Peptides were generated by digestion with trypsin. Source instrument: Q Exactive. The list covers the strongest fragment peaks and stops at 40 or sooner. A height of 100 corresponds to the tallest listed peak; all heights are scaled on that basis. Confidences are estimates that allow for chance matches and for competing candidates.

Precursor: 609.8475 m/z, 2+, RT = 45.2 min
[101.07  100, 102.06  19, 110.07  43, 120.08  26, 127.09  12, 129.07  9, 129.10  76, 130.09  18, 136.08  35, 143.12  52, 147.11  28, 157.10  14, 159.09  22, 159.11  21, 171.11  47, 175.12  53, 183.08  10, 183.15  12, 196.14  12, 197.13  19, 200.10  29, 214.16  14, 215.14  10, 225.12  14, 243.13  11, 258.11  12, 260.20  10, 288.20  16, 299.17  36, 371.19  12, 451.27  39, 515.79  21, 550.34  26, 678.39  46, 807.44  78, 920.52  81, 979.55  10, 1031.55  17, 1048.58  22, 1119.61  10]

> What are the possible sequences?
VAQLEQVYIR, probability 0.99

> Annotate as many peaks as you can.
101.07 → immonium Q
920.52 → y7
807.44 → y6
175.12 → y1
143.12 → a2
171.11 → b2
678.39 → y5
451.27 → y3
299.17 → b3
136.08 → immonium Y
200.10 → AQ internal
550.34 → y4
1048.58 → y8
515.79 → y8-H2O++
102.06 → immonium E
1031.55 → y8-NH3
288.20 → y2
225.12 → LE-H2O internal
258.11 → EQ internal
371.19 → QLE internal
243.13 → LE internal
1119.61 → y9
215.14 → LE-CO internal